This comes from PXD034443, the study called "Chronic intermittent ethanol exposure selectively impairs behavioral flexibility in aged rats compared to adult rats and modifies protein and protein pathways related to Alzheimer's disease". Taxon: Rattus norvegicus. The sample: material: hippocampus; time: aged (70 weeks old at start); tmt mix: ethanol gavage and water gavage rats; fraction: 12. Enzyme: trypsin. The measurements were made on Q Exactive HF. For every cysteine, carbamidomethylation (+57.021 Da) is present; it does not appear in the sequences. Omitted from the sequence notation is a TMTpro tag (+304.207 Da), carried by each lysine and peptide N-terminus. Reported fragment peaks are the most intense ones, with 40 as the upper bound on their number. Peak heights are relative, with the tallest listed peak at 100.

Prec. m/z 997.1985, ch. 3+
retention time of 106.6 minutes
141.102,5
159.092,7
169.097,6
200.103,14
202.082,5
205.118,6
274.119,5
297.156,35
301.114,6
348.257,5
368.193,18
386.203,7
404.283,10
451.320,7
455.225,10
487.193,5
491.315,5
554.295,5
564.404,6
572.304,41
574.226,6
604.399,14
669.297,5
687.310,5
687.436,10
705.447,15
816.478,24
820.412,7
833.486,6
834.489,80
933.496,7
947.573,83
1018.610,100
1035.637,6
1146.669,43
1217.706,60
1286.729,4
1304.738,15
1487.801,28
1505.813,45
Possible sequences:
1. VSITELAQASNSLISWGQDLPAQASV [near certain]
Monoisotopic mass: 2988.5729 Da
Mass error: +0.3 ppm
Explained intensity: 92%
Cleavages seen: 13 of 25
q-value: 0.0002
Source protein: DDRGK domain-containing protein 1 (Ddrgk1, D3ZAS9)
Position in protein: 314-339
Observed mass: 2988.574 Da
Order not fixed by the main ion series: N11-S12, L13-L20, P21-A24, S25-V26
Marked peaks:
ion	m/z
b7	1018.610
b6	947.573
b5	834.489
b9	1217.706
b12	1505.813
b8	1146.669
y6	572.304
int. PAQ	297.156
b12-H2O	1487.801
b5-H2O	816.478
int. PAQA	368.193
b10	1304.738
b4	705.447
b3	604.399
int. AQ	200.103
int. PAQAS	455.225
b4-H2O	687.436
b1	404.283
imm W	159.092
y4-H2O	386.203
int. PA	169.097
int. GQD	301.114
y2	205.118
b2	491.315
int. SW	274.119
int. SN	202.082
y6-H2O	554.295
int. PA-CO	141.102
int. WGQD	487.193
b10-H2O	1286.729